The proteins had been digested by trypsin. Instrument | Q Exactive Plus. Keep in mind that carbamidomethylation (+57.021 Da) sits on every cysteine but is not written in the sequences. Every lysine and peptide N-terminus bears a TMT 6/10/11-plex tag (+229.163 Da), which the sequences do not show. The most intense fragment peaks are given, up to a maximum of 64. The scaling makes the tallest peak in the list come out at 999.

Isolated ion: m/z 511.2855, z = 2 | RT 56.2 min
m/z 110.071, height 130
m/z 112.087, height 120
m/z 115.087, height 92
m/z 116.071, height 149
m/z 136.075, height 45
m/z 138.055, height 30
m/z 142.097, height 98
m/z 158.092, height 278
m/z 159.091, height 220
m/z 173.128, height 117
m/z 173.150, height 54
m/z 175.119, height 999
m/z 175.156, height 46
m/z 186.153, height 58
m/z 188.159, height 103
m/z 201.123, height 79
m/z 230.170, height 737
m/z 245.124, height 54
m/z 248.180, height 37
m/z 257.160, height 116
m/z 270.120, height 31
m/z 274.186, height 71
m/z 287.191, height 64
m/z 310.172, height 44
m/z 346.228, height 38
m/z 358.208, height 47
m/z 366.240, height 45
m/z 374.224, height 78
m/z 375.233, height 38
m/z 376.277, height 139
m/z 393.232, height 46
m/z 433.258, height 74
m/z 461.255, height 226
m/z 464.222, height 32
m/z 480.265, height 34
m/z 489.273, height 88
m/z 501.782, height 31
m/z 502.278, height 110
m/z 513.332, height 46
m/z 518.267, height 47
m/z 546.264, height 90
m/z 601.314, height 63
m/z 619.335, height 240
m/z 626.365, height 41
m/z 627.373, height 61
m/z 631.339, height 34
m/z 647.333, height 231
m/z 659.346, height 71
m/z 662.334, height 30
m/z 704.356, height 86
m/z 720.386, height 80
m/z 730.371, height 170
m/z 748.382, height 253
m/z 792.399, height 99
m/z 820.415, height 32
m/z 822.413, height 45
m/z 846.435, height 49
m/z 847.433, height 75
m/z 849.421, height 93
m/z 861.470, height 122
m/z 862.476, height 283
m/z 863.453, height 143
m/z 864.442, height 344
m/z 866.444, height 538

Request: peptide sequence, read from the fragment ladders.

The uncharged mass of the precursor at m/z 511.2855 (2+) is 1020.556 Da.

y series, read from the C-terminus, starting from water plus a proton (19.018):
y1 175.119: +156.101 = R
y2 274.186: +99.067 = V
y3 375.233: +101.047 = T
Subtracting the last y ion from MH+: 646.33 = residues left unassigned

Series: b; read from: N-terminus; start: a proton (1.007):
b1 287.191: +286.184 = G with the terminal +229.16
b2 374.224: +87.033 = S
b3 461.255: +87.031 = S
b4 647.333: +186.078 = W
b5 748.382: +101.049 = T
Going from the last b ion to the whole peptide (MH+ minus water): 255.17 = a gap (could be R + V, in either order)

Result: GSSWTVR, 1020.556 Da (calculated).

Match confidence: very strong, 99%
Interpreted peaks: 175.119 y1, 274.186 y2, 375.233 y3, 287.191 b1, 374.224 b2, 461.255 b3, 647.333 b4, 748.382 b5, 158.092 y1-NH3, 257.160 y2-NH3, 358.208 y3-NH3, 730.371 b5-H2O, 346.228 a2, 433.258 a3, 720.386 a5, 502.278 precursor-H2O++, 112.087 R-NH3 immonium, 159.091 W immonium, 230.170 tag ion